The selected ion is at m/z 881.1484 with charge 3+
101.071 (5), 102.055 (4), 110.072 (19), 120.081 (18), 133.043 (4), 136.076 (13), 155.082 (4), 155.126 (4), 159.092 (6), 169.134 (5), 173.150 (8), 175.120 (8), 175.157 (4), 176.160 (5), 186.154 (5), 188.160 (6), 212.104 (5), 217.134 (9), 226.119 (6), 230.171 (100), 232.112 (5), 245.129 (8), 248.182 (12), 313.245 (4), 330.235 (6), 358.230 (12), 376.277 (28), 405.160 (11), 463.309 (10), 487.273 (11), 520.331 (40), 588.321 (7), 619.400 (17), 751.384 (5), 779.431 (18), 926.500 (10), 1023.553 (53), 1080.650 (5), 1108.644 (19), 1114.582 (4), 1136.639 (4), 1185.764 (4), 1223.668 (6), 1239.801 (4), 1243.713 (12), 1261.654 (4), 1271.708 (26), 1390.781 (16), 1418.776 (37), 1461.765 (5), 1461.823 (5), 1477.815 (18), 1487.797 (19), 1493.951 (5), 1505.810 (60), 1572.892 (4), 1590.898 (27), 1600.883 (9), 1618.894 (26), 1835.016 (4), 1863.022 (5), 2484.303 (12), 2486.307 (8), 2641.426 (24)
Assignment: (tmt)-QETYK(tmt)YFSLPFC(cam)VGSK(tmt)
How sure: almost certain, 99%
Other contenders: none close
Modifications: a TMT 6/10/11-plex tag on the N-terminus, a TMT 6/10/11-plex tag on K5, carbamidomethylation on C12 and a TMT 6/10/11-plex tag on K16; Chemical formula: C115[13C]12H192N23[15N]3O32S; Calculated mass: 2640.4230 Da; Share of listed intensity explained: 81%; Protein match: Transmembrane 9 superfamily member 3 (TM9SF3, Q9HD45); Measured neutral mass: 2640.423 Da; Order not fixed by the main ion series: none
Matched peaks:
101.071 5 immonium Q
102.055 4 immonium E
110.072 19 n/a
120.081 18 immonium F
133.043 4 immonium C(cam)
136.076 13 immonium Y
155.082 4 n/a
155.126 4 n/a
159.092 6 n/a
169.134 5 n/a
173.150 8 n/a
175.120 8 n/a
175.157 4 n/a
176.160 5 n/a
186.154 5 n/a
188.160 6 n/a
212.104 5 n/a
217.134 9 PF-CO internal
226.119 6 n/a
230.171 100 whole tag
232.112 5 n/a
245.129 8 PF internal
248.182 12 n/a
313.245 4 n/a
330.235 6 a1
358.230 12 b1
376.277 28 y1
405.160 11 PFC(cam) internal
463.309 10 y2
487.273 11 b2
520.331 40 y3
588.321 7 b3
619.400 17 y4
751.384 5 b4
779.431 18 y5
926.500 10 y6
1023.553 53 y7
1080.650 5 a5
1108.644 19 b5
1114.582 4 n/a
1136.639 4 y8
1185.764 4 n/a
1223.668 6 y9
1239.801 4 n/a
1243.713 12 a6
1261.654 4 n/a
1271.708 26 b6
1390.781 16 a7
1418.776 37 b7
1461.765 5 n/a
1461.823 5 n/a
1477.815 18 a8
1487.797 19 b8-H2O
1493.951 5 n/a
1505.810 60 b8
1572.892 4 n/a
1590.898 27 a9
1600.883 9 b9-H2O
1618.894 26 b9
1835.016 4 a11
1863.022 5 b11
2484.303 12 n/a
2486.307 8 n/a
2641.426 24 p

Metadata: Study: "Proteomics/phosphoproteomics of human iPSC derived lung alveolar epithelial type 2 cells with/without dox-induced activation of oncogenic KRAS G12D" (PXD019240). The sample was sourced from Homo sapiens. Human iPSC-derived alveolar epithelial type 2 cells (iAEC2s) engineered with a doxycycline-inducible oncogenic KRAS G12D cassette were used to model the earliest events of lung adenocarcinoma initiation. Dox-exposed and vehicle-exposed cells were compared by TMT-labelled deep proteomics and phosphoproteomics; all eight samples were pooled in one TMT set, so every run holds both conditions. Conditions of this sample: strain: iPSC line with NKX2-1 GFP and SFTPC tdTomato reporters; material: iPSC-derived alveolar epithelial type 2 cells; genotype: doxycycline-inducible KRAS G12D in AAVS1; extract: whole proteome; tmt mix: doxycycline vs vehicle. Digestion was done with trypsin. The data come from Q Exactive HF-X. Note that fragments of known charge are reported as if singly charged.